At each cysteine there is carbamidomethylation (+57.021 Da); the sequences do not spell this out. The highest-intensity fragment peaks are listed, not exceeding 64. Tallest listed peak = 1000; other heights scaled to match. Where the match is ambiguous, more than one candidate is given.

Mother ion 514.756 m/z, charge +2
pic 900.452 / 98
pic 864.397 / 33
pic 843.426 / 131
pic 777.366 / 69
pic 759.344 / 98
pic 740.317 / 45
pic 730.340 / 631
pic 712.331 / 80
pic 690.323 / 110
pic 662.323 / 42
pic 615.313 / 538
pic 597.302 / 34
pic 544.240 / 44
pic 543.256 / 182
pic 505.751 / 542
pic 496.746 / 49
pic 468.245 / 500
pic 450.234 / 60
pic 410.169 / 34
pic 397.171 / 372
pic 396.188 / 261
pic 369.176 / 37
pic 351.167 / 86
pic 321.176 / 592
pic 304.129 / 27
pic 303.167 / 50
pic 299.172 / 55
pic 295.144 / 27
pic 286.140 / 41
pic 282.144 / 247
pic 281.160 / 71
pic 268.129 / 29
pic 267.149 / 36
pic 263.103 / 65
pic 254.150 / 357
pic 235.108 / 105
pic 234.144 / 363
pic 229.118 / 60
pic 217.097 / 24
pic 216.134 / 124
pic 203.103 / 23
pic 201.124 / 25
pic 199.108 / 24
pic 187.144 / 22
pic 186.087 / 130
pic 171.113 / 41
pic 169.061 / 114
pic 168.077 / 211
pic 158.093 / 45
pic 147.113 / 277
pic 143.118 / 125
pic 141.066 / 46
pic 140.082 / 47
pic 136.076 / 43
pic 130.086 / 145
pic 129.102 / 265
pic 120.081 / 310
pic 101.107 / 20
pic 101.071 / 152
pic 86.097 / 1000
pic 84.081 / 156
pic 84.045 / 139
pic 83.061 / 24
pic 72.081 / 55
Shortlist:
1. QGIDFFSSK | 99%
Share of listed intensity explained: 88%
From protein: Malate dehydrogenase (SMACR_08400, A0A8S8ZBS2)
Protein positions: 278-286
Species: Sordaria macrospora
Observed mass: 1027.497 Da
Marked peaks: immonium L/I (86.097), y6 (730.340), y3 (321.176), parent-18(2+) (505.751), y5 (615.313), y4 (468.245), b4-17 (397.171), y2 (234.144), immonium F (120.081), y1 (147.113), y1-18 (129.102), b4-18 (396.188), b3-17 (282.144), b2-18 (168.077), b5-18 (543.256), immonium K-17 (84.081), a1 (101.071), y1-17 (130.086), immonium Q-17 (84.045), y7 (843.426), b2 (186.087), internal-GI-28 (143.118), y2-18 (216.134), b2-17 (169.061), b6-18 (690.323), internal-FS (235.108), y8 (900.452), y6-18 (712.331), b3-18 (281.160), internal-DF (263.103), y4-18 (450.234), internal-ID (229.118), b3 (299.172), y3-18 (303.167), a2 (158.093), b5-17 (544.240), internal-GID (286.140), internal-GI (171.113), internal-FF-28 (267.149), internal-DFF (410.169), y5-18 (597.302), internal-FF (295.144), internal-ID-28 (201.124), internal-FS-18 (217.097), immonium K (101.107)

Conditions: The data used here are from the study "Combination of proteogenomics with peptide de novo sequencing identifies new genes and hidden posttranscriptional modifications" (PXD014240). Organism(s): Sordaria macrospora. Experimental condition: strain: R19027 (wild type); genotype: wild type; genome: PRJNA391581; material: mycelium; time: 7 days; medium: BMM liquid medium; method: trypsin digestion, pH 8. Digested with trypsin.